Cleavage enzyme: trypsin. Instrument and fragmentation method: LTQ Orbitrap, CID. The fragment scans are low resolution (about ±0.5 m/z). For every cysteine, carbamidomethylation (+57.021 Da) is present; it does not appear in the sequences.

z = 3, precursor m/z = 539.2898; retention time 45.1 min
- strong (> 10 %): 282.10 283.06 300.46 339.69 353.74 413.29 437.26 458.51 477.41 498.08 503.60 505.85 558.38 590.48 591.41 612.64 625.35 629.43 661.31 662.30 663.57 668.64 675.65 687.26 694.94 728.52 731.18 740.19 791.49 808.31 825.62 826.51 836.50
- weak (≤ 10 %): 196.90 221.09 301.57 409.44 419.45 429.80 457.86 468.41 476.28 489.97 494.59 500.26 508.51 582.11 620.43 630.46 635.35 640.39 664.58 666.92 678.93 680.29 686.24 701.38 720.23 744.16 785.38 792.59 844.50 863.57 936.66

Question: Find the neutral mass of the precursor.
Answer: 1614.848 Da, where the mass equals 3 times (m/z − 1.00728).

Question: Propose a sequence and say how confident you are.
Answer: HEAVPEKPVAAENPK
Match confidence: high, 99%

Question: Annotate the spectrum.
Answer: 825.62 y8 | 629.43 y6 | 740.19 y14++ | 437.26 b4 | 413.29 y8++ | 590.48 y11++ | 477.41 y9++ | 791.49 b7 | 558.38 y5 | 826.51 y8 M+1 | 675.65 y13++ | 731.18 y14-H2O++ | 728.52 y7 | 687.26 b13++ | 630.46 y6 M+1 | 792.59 b7 M+1 | 494.59 b9++ | 936.66 y9-NH3